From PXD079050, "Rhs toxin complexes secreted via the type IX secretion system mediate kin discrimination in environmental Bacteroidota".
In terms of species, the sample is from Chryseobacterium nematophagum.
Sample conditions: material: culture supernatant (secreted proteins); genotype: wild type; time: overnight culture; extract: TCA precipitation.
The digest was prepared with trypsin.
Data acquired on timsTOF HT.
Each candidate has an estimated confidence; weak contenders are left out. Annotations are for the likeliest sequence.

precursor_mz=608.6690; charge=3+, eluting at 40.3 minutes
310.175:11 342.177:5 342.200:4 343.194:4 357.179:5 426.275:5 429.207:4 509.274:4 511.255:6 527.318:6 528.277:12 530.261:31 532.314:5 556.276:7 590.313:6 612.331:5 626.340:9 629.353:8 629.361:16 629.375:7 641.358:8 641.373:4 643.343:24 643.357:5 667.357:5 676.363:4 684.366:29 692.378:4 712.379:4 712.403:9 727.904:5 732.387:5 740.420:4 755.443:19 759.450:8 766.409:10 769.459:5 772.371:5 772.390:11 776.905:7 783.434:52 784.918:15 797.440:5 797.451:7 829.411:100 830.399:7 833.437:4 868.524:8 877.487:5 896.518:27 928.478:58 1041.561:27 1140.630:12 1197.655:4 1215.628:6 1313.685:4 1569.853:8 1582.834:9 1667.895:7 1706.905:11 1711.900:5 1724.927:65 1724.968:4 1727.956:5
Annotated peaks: 310.175 -> y_2+ +YK; 530.261 -> y_4+ +GY; 643.343 -> y_5+ +I; 772.390 -> y_6+ +E; 829.411 -> y_7+ +G; 928.478 -> y_8+ +V; 1041.561 -> y_9+ +I; 1140.630 -> y_10+ +V; 692.378 -> y_12++ +DK; 727.904 -> y_13++ +A; 784.918 -> y_14++ +N; 1667.895 -> y_15+ +V; 1724.927 -> y_16+ +G; 556.276 -> b_6+; 684.366 -> b_7+ +K; 783.434 -> b_8+ +V; 896.518 -> b_9+ +I; 1706.905 -> y_16-H2O+; 766.409 -> b_8-NH3+; 528.277 -> a_6+; 755.443 -> a_8+; 868.524 -> a_9+; 342.177 -> int(GVNA); 357.179 -> int(GEIG); 429.207 -> int(NADK)
Plausible peptides:
1. VGVNADKVIVGEIGYYK, high, 99%
Mods: none
Formula: C84H134N20O25
Calculated monoisotopic mass: 1822.9829 Da
Precursor error: +1.2 ppm
Matched intensity: 71%
Cleavages seen: 14 of 16
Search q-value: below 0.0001
Observed mass: 1822.985 Da